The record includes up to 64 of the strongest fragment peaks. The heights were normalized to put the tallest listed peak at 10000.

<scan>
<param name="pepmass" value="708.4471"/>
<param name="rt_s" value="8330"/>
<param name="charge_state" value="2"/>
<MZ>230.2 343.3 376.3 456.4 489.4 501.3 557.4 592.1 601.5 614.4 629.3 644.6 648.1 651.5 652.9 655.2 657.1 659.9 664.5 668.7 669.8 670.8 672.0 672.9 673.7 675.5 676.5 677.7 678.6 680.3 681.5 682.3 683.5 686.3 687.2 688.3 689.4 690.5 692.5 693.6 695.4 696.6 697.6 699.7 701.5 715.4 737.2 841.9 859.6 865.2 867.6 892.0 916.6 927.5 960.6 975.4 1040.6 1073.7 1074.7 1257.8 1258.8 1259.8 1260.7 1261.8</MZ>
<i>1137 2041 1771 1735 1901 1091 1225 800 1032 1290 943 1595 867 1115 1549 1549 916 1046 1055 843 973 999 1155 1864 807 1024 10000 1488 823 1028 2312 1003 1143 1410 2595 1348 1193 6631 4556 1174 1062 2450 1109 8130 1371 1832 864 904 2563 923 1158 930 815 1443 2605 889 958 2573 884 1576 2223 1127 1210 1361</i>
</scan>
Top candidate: (+229.16)-LLTGSPELK(+229.16), 0.99
PTMs: a TMT 6/10/11-plex tag on the N-terminus and a TMT 6/10/11-plex tag on K9; Chemical formula: C59[13C]8H116N12[15N]2O18; Calculated monoisotopic mass: 1414.8801 Da; Share of listed intensity explained: 30%; Backbone bonds with an ion: 7 of 8; Stretches of unproven order: P6-E7
Peaks accounted for:
- 343.3: b1
- 376.3: y1
- 456.4: b2
- 489.4: y2
- 557.4: b3
- 614.4: b4
- 683.5: b5-H2O
- 699.7: precursor-H2O²⁺
- 701.5: b5
- 715.4: y4
- 859.6: y6
- 927.5: b7
- 960.6: y7
- 1040.6: b8
- 1073.7: y8
- 1074.7: y8+i

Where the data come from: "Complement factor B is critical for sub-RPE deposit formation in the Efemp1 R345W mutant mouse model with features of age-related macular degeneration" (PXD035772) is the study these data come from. This sample is of Mus musculus origin. Enzyme used for proteolysis: trypsin. Spectra were recorded on Orbitrap Fusion Lumos using CID fragmentation. MS2 resolution: low (0.5 m/z tolerance).